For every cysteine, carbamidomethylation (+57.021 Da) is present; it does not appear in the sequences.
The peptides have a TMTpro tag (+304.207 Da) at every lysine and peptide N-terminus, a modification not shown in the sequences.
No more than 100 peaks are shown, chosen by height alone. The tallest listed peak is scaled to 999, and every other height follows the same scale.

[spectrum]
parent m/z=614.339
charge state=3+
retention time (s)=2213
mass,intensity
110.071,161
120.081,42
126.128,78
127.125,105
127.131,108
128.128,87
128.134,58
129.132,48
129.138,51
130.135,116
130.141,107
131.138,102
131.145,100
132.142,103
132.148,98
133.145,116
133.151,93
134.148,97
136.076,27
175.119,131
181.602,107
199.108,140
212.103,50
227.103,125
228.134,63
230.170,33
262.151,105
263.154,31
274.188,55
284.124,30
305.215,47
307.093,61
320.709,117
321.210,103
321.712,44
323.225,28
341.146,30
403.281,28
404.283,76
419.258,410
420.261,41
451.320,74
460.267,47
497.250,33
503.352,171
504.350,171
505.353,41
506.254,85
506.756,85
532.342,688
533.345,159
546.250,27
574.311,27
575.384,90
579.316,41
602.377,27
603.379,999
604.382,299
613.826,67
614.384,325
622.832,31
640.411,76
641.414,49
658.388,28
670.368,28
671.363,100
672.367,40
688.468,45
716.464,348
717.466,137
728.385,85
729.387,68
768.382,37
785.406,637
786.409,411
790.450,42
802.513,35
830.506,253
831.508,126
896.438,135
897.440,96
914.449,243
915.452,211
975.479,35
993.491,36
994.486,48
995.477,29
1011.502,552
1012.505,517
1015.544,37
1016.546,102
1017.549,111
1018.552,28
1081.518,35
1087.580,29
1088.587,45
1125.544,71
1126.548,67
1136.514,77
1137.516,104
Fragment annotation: y1 +R at 175.119; y2 +V at 274.188; y3 +W at 460.267; y4 +N at 574.311; y5 +P at 671.363; y6 +G at 728.385; y7 +G at 785.406; y8 +E at 914.449; y9 +P at 1011.502; y9++ at 506.254; y10 +N at 1125.544; b1 +N at 419.258; b2 +L at 532.342; b3 +A at 603.379; b4 +L at 716.464; b5 +N at 830.506; y7-NH3 at 768.382; y8-H2O at 896.438; y9-H2O at 993.491; y9-H2O++ at 497.250; a2 at 504.350; a3 at 575.384; a4 at 688.468; a5 at 802.513; internal PE-CO at 199.108; internal NP at 212.103; internal PE at 227.103; internal LN at 228.134; internal PEG at 284.124; internal NPE at 341.146; cleaved tag at 305.215; tag reporter at 126.128; tag reporter at 127.125; tag reporter at 127.131; tag reporter at 128.128; tag reporter at 128.134; tag reporter at 129.132; tag reporter at 129.138; tag reporter at 130.135; tag reporter at 130.141; tag reporter at 131.138; tag reporter at 131.145; tag reporter at 132.142; tag reporter at 132.148; tag reporter at 133.145; tag reporter at 133.151; tag reporter at 134.148; b1 iso1 at 420.261; a2 iso1 at 505.353; y9++ iso1 at 506.756; b2 iso1 at 533.345; b3 iso1 at 604.382; y5 iso1 at 672.367; b4 iso1 at 717.466; y6 iso1 at 729.387; y7 iso1 at 786.409; b5 iso1 at 831.508; y8-H2O iso1 at 897.440; y8 iso1 at 915.452; y9 iso1 at 1012.505; y10 iso1 at 1126.548
Peptide: NLALNPEGGPNWVR, probability 99%
Elemental formula: C76[13C]7H130N22[15N]2O23
Matched intensity: 78%
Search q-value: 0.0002
Source protein: Lysosomal acid glucosylceramidase (Gba1, P17439)
Protein positions: 400-413
Species: Mus musculus
Precursor neutral mass: 1839.995 Da
Termini: one end was not made by the enzyme

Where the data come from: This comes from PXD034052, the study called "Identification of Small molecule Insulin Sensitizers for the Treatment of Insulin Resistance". Source organism: Mus musculus. Recorded for this sample: multiplex: pooled TMTpro-16plex channels of mixed experimental conditions. The protease here was trypsin. Measured on Orbitrap Eclipse (HCD).